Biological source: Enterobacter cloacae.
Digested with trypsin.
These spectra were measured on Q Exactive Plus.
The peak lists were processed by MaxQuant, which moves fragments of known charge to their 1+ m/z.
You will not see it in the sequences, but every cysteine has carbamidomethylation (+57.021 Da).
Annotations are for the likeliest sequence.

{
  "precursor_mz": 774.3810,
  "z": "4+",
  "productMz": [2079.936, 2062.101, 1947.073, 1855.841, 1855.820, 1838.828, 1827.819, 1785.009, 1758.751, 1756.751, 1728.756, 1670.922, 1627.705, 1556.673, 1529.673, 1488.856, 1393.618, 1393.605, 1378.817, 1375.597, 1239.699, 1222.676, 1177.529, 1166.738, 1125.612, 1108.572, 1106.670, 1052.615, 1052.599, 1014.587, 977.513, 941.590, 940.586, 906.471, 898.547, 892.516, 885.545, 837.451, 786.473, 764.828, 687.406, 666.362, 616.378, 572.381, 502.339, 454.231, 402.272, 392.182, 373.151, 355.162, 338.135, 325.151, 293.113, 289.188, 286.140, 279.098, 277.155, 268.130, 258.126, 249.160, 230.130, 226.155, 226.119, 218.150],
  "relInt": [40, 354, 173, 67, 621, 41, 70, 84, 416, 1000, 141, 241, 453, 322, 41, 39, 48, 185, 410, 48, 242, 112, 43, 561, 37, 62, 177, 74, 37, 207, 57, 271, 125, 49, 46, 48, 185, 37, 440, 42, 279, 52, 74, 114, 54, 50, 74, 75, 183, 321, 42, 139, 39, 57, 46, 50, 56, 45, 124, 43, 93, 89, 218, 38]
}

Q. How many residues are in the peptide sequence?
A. 28 residues.

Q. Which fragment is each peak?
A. y2 +AK (218.150); y3 +A (289.188); y4 +L (402.272); y6 +AV (572.381); y7 +D (687.406); y8 +V (786.473); y9 +V (885.545); y10 +E (1014.587); y12 +PQ (1239.699); b10 (1177.529); b12 +SE (1393.605); b13 +Y (1556.673); b14 +A (1627.705); b15 +E (1756.751); b16 +V (1855.820); y11-NH3 (1125.612); y12-NH3 (1222.676); b12-H2O (1375.597); a15 (1728.756); a16 (1827.819); int PQ (226.119); int VDA (286.140); int EY (293.113); int PQE (355.162); int EVPQ (454.231)

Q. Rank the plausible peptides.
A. VDSIEDHIMHSEYAEVPQEVVDAVLAAK, almost certain

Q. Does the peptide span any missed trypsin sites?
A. None.

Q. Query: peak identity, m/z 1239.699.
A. m/z 1239.699 corresponds to y12, i.e. the last 12 residues (PQEVVDAVLAAK), charge 1+.

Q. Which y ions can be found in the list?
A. y2, y3, y4, y6, y7, y8, y9, y10 and y12.

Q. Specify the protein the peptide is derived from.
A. S-adenosylmethionine:tRNA ribosyltransferase-isomerase (queA_1, A0A377M631), residues 99 to 126 (shared; other genes: 1).